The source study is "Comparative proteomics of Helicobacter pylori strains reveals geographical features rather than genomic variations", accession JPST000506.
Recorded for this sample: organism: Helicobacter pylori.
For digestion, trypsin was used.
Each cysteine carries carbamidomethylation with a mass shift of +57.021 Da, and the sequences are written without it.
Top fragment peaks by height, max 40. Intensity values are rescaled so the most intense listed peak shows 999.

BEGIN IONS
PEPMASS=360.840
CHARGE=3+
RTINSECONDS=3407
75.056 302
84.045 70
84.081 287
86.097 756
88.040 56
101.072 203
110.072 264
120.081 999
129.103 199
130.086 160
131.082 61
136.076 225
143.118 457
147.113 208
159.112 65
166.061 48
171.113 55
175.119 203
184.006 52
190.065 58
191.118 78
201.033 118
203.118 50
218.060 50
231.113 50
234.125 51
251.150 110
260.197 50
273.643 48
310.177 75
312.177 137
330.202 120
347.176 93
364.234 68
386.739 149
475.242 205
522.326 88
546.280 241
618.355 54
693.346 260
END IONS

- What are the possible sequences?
  GCGIFAYHR 99%

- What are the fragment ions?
  86.10 (immonium L/I) | 110.07 (immonium H) | 120.08 (immonium F) | 136.08 (immonium Y) | 143.12 (internal-GI-CO) | 171.11 (internal-GI) | 175.12 (y1) | 190.07 (a2) | 218.06 (b2) | 273.64 (y4^2) | 312.18 (y2) | 347.18 (y5^2) | 475.24 (y3) | 546.28 (y4) | 693.35 (y5)

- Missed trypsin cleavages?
  Missed sites: 0.

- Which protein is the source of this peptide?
  Class II aldolase/adducin N-terminal domain-containing protein (C2842_00600, A0AAN1K363, Helicobacter pylori), residues 186 to 194; number of other genes with the same peptide: 32.